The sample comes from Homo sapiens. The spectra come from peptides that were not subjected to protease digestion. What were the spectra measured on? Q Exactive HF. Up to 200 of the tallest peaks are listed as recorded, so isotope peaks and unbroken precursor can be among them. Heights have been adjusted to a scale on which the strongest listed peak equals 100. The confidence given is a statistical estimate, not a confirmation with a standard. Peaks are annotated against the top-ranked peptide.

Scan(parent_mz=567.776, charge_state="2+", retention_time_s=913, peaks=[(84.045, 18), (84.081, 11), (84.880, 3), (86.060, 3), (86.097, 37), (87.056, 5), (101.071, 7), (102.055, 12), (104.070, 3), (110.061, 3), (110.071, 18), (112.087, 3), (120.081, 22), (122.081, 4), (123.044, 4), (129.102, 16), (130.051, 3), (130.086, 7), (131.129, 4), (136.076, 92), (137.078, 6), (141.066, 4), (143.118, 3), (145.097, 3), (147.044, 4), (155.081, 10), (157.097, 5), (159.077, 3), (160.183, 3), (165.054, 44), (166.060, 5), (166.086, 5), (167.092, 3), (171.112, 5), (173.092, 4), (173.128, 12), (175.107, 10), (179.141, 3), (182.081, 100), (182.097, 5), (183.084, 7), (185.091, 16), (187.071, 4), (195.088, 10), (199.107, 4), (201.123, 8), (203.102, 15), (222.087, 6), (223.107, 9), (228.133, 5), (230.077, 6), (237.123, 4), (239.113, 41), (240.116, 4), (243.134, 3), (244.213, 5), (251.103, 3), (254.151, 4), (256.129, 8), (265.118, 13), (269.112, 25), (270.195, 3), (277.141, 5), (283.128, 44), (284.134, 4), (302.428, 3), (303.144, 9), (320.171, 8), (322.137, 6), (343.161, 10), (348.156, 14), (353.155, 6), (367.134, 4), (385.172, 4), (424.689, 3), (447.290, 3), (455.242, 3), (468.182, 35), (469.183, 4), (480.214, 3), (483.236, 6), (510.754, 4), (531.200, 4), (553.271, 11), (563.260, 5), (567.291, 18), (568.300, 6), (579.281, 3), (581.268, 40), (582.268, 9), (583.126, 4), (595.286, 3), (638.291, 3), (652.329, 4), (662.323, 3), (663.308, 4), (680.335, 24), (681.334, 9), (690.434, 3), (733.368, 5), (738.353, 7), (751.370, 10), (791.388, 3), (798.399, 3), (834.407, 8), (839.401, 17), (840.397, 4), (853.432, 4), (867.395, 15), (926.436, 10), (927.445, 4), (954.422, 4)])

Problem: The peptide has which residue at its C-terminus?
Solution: Tyrosine, written Y.

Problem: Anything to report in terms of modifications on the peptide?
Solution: Modifications to report: none.

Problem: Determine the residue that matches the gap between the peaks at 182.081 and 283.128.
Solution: For a gap of 101.047, the match is threonine (T), with residue mass 101.048.

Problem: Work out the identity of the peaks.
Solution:
* 182.081 = y1 +Y
* 283.128 = y2 +T
* 239.113 = b2 +TH
* 353.155 = b3 +N
* 468.182 = b4 +D
* 581.268 = b5 +I
* 680.335 = b6 +V
* 751.370 = b7 +A
* 265.118 = y2-H2O
* 563.260 = b5-H2O
* 662.323 = b6-H2O
* 663.308 = b6-NH3
* 834.407 = b8-H2O
* 553.271 = a5
* 143.118 = internal VA-CO
* 145.097 = internal AT-CO
* 155.081 = internal AT-H2O
* 171.112 = internal VA
* 173.092 = internal AT
* 175.107 = internal TT-CO
* 185.091 = internal TT-H2O
* 203.102 = internal TT
* 230.077 = internal ND
* 343.161 = internal NDI
* 367.134 = internal HND
* 86.097 = immonium L/I
* 87.056 = immonium N
* 110.071 = immonium H
* 136.076 = immonium Y
* 137.078 = immonium Y isotope
* 183.084 = y1 isotope
* 240.116 = b2 isotope
* 284.134 = y2 isotope
* 469.183 = b4 isotope
* 582.268 = b5 isotope
* 681.334 = b6 isotope

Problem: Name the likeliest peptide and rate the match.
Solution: {"THNDIVATTY": "99%"}

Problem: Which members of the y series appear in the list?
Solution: y1 and y2.

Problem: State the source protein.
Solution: Dysferlin (DYSF, O75923), residues 470 to 479.

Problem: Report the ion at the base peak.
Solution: At m/z 182.081: y1, corresponding to the last residue (Y), charge 1+.